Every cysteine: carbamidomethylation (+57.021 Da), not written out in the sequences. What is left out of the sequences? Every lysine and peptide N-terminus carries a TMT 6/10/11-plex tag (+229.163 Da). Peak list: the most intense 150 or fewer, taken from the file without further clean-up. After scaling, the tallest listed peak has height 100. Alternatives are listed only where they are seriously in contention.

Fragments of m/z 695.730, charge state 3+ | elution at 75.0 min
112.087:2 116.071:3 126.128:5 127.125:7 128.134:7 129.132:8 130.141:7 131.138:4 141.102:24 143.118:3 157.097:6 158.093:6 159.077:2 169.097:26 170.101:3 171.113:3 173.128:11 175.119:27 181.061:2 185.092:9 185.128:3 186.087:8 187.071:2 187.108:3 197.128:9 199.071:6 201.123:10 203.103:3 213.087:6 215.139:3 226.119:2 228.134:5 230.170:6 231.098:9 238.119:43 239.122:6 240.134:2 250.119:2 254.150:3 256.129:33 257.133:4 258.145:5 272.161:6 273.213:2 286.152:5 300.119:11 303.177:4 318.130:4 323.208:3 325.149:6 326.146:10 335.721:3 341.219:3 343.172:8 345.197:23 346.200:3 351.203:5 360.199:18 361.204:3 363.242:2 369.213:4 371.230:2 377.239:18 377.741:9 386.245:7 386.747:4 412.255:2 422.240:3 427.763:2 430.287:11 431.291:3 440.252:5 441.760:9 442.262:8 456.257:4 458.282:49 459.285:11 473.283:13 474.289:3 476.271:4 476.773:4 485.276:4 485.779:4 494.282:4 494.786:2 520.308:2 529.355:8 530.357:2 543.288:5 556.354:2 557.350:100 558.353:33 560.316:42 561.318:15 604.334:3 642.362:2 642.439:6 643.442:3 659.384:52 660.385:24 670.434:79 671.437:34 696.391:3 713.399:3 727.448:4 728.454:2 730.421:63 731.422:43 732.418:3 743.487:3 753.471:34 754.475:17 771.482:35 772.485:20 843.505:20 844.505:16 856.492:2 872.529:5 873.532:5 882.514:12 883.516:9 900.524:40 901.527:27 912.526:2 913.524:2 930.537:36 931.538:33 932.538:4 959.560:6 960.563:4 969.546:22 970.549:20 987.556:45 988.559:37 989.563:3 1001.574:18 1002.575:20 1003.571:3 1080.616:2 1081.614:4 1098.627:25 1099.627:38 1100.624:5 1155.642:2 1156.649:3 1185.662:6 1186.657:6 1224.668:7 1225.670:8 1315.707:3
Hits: {"DIVLTQ[Deamidated]SPASLAVSLGQR": 0.99}
Modified residues: deamidation on Q6 | Neutral mass: 2084.168 Da
Fragment matches: 112.09 R-NH3 immonium, 126.13 tag reporter, 127.13 tag reporter, 128.13 tag reporter, 129.13 tag reporter, 130.14 tag reporter, 131.14 tag reporter, 141.10 int. PA-CO, 143.12 int. AV-CO, 157.10 int. SP-CO, 158.09 y1-NH3, 159.08 int. AS, 169.10 int. PA, 170.10 int. PA iso1, 171.11 int. AV, 173.13 int. SL-CO, 175.12 y1, 185.09 int. SP, 185.13 int. LA, 186.09 int. GQ, 187.11 int. VS, 197.13 int. LT-H2O, 201.12 int. SL, 203.10 int. TQ[Deamidated]-CO, 213.09 int. TQ[Deamidated]-H2O, 215.14 int. LT, 230.17 tag ion, 231.10 int. TQ[Deamidated], 238.12 int. SPA-H2O, 239.12 int. SPA-H2O iso1, 240.13 int. AVS-H2O, 254.15 int. ASL-H2O, 256.13 int. SPA, 257.13 int. SPA iso1, 258.15 int. AVS, 272.16 int. ASL, 286.15 y2-NH3, 300.12 int. TQ[Deamidated]S-H2O, 303.18 y2, 318.13 int. TQ[Deamidated]S, 343.17 y3-NH3, 345.20 b1, 346.20 b1 iso1, 360.20 y3, 361.20 y3 iso1, 369.21 int. PASL, 371.23 int. SLAV, 430.29 a2, 431.29 a2 iso1, 440.25 int. PASLA, 456.26 y4-NH3, 458.28 b2, 459.29 b2 iso1, 473.28 y4, 474.29 y4 iso1, 529.36 a3, 530.36 a3 iso1, 543.29 y5-NH3, 557.35 b3, 558.35 b3 iso1, 560.32 y5, 561.32 y5 iso1, 642.36 y6-NH3, 642.44 a4, 643.44 a4 iso1, 659.38 y6, 660.39 y6 iso1, 670.43 b4, 671.44 b4 iso1, 713.40 y7-NH3, 730.42 y7, 731.42 y7 iso1, 743.49 a5, 753.47 b5-H2O, 754.48 b5-H2O iso1, 771.48 b5, 772.49 b5 iso1, 843.51 y8, 844.51 y8 iso1, 872.53 a6, 873.53 a6 iso1, 882.51 b6-H2O, 883.52 b6-H2O iso1, 900.52 b6, 901.53 b6 iso1, 912.53 y9-H2O, 913.52 y9-H2O iso1, 930.54 y9, 931.54 y9 iso1, 932.54 y9 iso2, 959.56 a7, 960.56 a7 iso1, 969.55 b7-H2O, 970.55 b7-H2O iso1, 987.56 b7, 988.56 b7 iso1, 989.56 b7 iso2, 1001.57 y10, 1002.58 y10 iso1, 1003.57 y10 iso2, 1080.62 y11-H2O, 1098.63 y11, 1155.64 b9, 1156.65 b9 iso1, 1185.66 y12, 1186.66 y12 iso1, 1224.67 b10-H2O, 1225.67 b10-H2O iso1

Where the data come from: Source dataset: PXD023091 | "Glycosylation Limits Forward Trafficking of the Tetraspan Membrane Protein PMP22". Species of origin: Homo sapiens. The sample: strain: HEK293; material: cell lysate; treatment: anti-myc co-immunoprecipitation (PMP22 bait); extract: anti-myc immunoprecipitate; method: TMT 6-plex, MudPIT LC-MS/MS. Digested with trypsin. Fragmentation by HCD.